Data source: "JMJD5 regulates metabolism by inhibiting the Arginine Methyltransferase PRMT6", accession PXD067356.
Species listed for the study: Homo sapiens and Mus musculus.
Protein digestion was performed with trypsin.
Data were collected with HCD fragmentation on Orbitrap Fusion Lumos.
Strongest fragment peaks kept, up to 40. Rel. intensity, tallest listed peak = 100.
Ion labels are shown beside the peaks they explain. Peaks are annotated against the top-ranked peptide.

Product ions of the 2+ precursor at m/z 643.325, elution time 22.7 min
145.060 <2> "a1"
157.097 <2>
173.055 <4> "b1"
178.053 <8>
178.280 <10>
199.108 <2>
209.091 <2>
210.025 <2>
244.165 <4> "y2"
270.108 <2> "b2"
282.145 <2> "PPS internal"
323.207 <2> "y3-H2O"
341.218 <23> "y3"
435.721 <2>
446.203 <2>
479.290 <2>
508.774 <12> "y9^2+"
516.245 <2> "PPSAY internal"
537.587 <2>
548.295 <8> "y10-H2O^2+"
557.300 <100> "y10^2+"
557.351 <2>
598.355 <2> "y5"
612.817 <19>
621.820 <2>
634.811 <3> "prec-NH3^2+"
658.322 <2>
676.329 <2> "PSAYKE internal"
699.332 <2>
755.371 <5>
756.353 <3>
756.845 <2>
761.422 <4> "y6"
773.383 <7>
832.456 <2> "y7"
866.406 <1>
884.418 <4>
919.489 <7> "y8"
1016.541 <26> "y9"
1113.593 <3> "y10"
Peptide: [Carbamyl]-EPPSAYKEPPK
Certainty: 90%
Mods: carbamylation on the N-terminus
Theoretical neutral mass: 1284.6350 Da
Matched intensity: 72%